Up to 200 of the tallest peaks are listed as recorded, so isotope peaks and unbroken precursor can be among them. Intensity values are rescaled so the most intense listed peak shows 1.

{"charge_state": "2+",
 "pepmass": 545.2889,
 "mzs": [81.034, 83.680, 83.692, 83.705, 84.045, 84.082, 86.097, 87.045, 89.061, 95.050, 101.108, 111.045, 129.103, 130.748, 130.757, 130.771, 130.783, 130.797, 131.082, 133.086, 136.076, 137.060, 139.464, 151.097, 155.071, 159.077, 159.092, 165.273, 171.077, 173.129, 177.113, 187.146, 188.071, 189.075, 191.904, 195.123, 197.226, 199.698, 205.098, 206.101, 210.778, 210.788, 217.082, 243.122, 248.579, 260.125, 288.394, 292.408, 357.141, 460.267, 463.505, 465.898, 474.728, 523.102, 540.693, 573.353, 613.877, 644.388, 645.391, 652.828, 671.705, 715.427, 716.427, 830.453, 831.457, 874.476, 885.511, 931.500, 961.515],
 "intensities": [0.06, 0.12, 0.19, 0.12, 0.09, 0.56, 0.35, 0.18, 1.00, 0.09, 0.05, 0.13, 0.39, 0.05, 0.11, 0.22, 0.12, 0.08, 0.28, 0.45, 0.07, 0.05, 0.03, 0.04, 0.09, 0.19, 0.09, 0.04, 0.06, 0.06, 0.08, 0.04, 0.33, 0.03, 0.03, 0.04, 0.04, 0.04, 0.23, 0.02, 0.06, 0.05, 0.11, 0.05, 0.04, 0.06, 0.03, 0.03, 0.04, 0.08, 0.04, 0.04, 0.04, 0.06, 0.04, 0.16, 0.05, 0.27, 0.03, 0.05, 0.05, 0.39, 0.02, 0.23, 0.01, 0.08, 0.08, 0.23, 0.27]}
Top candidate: SATDAAIRVW
Assignment confidence: firm, 99%
Error: +1.6 ppm
Matched intensity: 30%
Bond coverage: 7 of 9
From protein: Transducin beta-like protein 3 (TBL3, Q12788)
Protein positions: 171-180
Measured neutral mass: 1088.563 Da
Peak assignments: {"715.427": "y6", "86.097": "L/I immonium", "131.082": "a2", "644.388": "y5", "830.453": "y7", "205.098": "y1", "931.500": "y8", "159.077": "b2", "573.353": "y4", "159.092": "W immonium", "460.267": "y3", "260.125": "b3", "357.141": "b4-H2O", "645.391": "y5 M+1", "206.101": "y1 M+1", "716.427": "y6 M+1", "831.457": "y7 M+1"}

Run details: The sample was sourced from Homo sapiens. Conditions of this sample: material: leukemic blasts; clinical group: acute myeloid leukemia; extract: MHC class I peptides. A protease was not used on the sample before the peptides were measured. Acquisition was done on Q Exactive HF.